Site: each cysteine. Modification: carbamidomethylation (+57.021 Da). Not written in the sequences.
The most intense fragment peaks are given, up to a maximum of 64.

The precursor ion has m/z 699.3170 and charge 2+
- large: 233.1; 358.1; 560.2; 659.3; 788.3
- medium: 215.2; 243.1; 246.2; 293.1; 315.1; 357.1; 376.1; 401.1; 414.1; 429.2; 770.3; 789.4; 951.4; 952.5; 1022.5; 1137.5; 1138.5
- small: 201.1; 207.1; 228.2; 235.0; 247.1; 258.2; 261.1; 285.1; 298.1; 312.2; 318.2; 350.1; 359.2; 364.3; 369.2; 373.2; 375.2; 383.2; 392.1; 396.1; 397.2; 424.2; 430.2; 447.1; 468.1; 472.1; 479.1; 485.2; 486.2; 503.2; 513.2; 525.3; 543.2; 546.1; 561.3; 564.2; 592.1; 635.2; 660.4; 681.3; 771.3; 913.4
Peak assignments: 228.2: y2-H2O, 233.1: a2, 243.1: b2-H2O, 246.2: y2, 261.1: b2, 358.1: b3-H2O, 359.2: b3-H2O 13C, 375.2: y3, 376.1: b3, 429.2: b4-H2O, 430.2: b4-H2O 13C, 447.1: b4, 485.2: y4-H2O, 503.2: y4, 543.2: y5-NH3, 560.2: y5, 561.3: y5 13C, 592.1: b5-H2O, 659.3: y6, 660.4: y6 13C, 788.3: y7, 789.4: y7 13C, 951.4: y8, 952.5: y8 13C, 1022.5: y9, 1137.5: y10, 1138.5: y10 13C
Hits:
1) EMDAYEVGQEVK 0.99
Calculated monoisotopic mass: 1396.6180 Da
Error: +1.0 ppm
Share of listed intensity explained: 65%
Precursor neutral mass: 1396.619 Da
Specificity: one end was not made by the enzyme

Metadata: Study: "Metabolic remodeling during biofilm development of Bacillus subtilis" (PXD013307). The sample material stems from Bacillus subtilis subsp. subtilis NCIB 3610 = ATCC 6051 = DSM 10. The proteins underwent trypsin digestion. Acquired with HCD fragmentation. The fragment scans are low resolution (about ±0.5 m/z).